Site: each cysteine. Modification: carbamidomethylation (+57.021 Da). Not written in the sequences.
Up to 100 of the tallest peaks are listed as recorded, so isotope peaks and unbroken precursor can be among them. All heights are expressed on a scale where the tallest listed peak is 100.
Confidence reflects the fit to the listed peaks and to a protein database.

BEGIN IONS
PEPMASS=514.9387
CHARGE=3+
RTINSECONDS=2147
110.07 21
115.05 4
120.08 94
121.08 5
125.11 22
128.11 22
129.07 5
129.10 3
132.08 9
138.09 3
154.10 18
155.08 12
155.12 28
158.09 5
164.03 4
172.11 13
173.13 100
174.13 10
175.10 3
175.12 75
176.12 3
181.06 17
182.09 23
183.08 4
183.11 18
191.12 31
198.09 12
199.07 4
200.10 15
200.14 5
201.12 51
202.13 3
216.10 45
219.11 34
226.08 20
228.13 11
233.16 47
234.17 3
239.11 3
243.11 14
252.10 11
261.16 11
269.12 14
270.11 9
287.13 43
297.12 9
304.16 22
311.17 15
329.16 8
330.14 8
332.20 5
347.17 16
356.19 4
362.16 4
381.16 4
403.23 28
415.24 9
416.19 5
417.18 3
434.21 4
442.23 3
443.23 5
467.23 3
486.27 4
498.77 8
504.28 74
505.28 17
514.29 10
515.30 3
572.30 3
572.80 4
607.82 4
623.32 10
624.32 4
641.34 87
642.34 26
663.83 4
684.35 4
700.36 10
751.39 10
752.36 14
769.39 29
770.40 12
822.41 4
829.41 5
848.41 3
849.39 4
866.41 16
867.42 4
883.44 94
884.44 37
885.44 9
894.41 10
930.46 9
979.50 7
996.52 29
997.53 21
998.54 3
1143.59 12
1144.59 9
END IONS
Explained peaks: 175.12: y1+; 304.16: y2+; 403.23: y3+; 504.28: y4+; 641.34: y5+; 769.39: y6+; 883.44: y7+; 442.23: y7++; 996.52: y8+; 498.77: y8++; 1143.59: y9+; 572.30: y9++; 607.82: y10++; 201.12: b2+; 158.09: y1-NH3+; 287.13: y2-NH3+; 486.27: y4-H2O+; 623.32: y5-H2O+; 751.39: y6-H2O+; 752.36: y6-NH3+; 866.41: y7-NH3+; 979.50: y8-NH3+; 183.11: b2-H2O+; 311.17: b3-H2O+; 173.13: a2+; 172.11: internal QA-CO; 191.12: internal AF-CO; 198.09: internal SQ-H2O; 200.10: internal QA; 200.14: internal IN-CO; 216.10: internal SQ; 219.11: internal AF; 228.13: internal IN; 233.16: internal FI-CO; 239.11: internal HT; 243.11: internal NQ; 261.16: internal FI; 332.20: internal AFI; 347.17: internal QAF; 356.19: internal INQ; 434.21: internal SQAF; 467.23: internal HTVE; 110.07: Imm-H; 120.08: Imm-F; 121.08: Imm-F isotope; 174.13: a2+ isotope; 176.12: y1+ isotope; 202.13: b2+ isotope; 234.17: internal FI-CO isotope; 505.28: y4+ isotope; 572.80: y9++ isotope; 624.32: y5-H2O+ isotope; 642.34: y5+ isotope; 770.40: y6+ isotope; 867.42: y7-NH3+ isotope; 884.44: y7+ isotope; 885.44: y7+ 2nd isotope; 997.53: y8+ isotope; 998.54: y8+ 2nd isotope; 1144.59: y9+ isotope
Ranking:
1. LSQAFINQHTVER | almost certain
PTMs: none
Backbone bonds with an ion: 11 of 12
From protein: Zinc finger CCCH domain-containing protein 8 (ZC3H8, Q8N5P1)
Protein positions: 179-191

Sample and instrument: Species: Homo sapiens. The spectra were recorded with HCD fragmentation.